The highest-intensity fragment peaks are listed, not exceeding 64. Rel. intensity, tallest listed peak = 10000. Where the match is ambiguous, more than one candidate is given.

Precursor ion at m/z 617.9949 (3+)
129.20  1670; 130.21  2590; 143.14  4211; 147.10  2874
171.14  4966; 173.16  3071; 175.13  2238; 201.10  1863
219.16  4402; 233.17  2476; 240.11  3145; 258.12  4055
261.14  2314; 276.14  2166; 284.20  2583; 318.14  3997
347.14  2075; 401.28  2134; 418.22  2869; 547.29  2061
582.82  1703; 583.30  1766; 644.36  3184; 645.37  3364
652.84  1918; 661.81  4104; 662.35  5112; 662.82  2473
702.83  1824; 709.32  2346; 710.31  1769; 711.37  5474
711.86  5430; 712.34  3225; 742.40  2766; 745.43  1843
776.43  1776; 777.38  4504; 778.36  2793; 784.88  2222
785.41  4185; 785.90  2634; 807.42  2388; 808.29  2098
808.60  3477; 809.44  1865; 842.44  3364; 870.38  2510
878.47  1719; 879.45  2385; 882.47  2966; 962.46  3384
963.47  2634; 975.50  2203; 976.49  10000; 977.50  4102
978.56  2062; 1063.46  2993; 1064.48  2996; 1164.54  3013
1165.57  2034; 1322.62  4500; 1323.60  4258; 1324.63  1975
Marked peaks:
m/z 147.10: y1
m/z 276.14: y2
m/z 347.14: y3
m/z 418.22: y4
m/z 547.29: y5
m/z 777.38: y7
m/z 962.46: y9
m/z 1063.46: y10
m/z 1164.54: y11
m/z 582.82: y11^2
m/z 1322.62: y13
m/z 661.81: y13^2
m/z 711.37: y14^2
m/z 784.88: y15^2
m/z 870.38: y17^2
m/z 171.14: b2
m/z 284.20: b3
m/z 401.28: y4-NH3
m/z 644.36: b13-H2O^2
m/z 143.14: a2
m/z 702.83: y14-NH3^2 or y14-H2O^2
m/z 709.32: b14-NH3^2 or b14-H2O^2
m/z 778.36: y7+i
m/z 963.47: y9+i
m/z 1165.57: y11+i
m/z 1323.60: y13+i
First choice: IGLFVGTTTGKTEEAAEK
Estimated confidence: very high
Modifications: none
Monoisotopic mass: 1850.9626 Da
Explained intensity: 41%
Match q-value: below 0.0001
Source protein: Flavodoxin (fld, O52659)
Residues whose order the peaks leave open: G6-T7, G10-K11, T12-E13

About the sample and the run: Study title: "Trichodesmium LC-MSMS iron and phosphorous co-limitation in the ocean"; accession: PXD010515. organism=Trichodesmium erythraeum IMS101. Experimental condition: strain: IMS101. The digestion used trypsin. Acquisition was done on Orbitrap Fusion. MS2 resolution: low (0.5 m/z tolerance).